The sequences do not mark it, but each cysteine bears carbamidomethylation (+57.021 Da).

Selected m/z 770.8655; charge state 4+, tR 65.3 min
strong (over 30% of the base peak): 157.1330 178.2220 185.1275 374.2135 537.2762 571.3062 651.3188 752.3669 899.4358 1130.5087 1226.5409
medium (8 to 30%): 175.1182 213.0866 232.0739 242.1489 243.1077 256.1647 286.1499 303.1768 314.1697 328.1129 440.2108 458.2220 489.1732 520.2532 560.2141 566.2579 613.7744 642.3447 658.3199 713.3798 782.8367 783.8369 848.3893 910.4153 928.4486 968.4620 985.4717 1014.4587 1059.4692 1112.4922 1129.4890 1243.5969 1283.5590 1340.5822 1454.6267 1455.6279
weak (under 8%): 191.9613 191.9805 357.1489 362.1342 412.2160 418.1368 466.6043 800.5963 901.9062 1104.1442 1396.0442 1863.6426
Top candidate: ALESGLAAGECAIAALQNGGPDDFTNYAQR (prob. 99%)
Modified residues: only the fixed ones
Monoisotopic mass: 3079.4305 Da
Precursor error: +0.8 ppm
Explained peaks:
* 175.1182 = y1
* 303.1768 = y2
* 374.2135 = y3
* 537.2762 = y4
* 651.3188 = y5
* 752.3669 = y6
* 1014.4587 = y8
* 1129.4890 = y9
* 1226.5409 = y10
* 613.7744 = y10++
* 1283.5590 = y11
* 1340.5822 = y12
* 1454.6267 = y13
* 848.3893 = y15++
* 185.1275 = b2
* 314.1697 = b3
* 458.2220 = b5
* 571.3062 = b6
* 642.3447 = b7
* 713.3798 = b8
* 899.4358 = b10
* 1059.4692 = b11
* 1130.5087 = b12
* 1243.5969 = b13
* 286.1499 = y2-NH3
* 520.2532 = y4-NH3
* 782.8367 = y14-H2O++
* 910.4153 = y17-H2O++
* 440.2108 = b5-H2O
* 1112.4922 = b12-H2O
* 157.1330 = a2
* 213.0866 = internal-PD
* 232.0739 = internal-CA
* 242.1489 = internal-LQ
* 243.1077 = internal-QN
* 256.1647 = internal-LAA
* 328.1129 = internal-PDD
* 357.1489 = internal-QNGG
* 418.1368 = internal-AGEC

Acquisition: This one is from Mycolicibacterium smegmatis. Recorded for this sample: material: cells; genotype: ApeB-FLAG; treatment: anhydrotetracycline induction; dose: 10 ng/mL anhydrotetracycline; time: stationary phase (24 h); medium: Middlebrook 7H9 with 0.2% glycerol and 0.05% Tween 80; extract: anti-FLAG immunoprecipitation eluate. Peptides were produced with trypsin as the protease. Instrument: Orbitrap Fusion Lumos, HCD.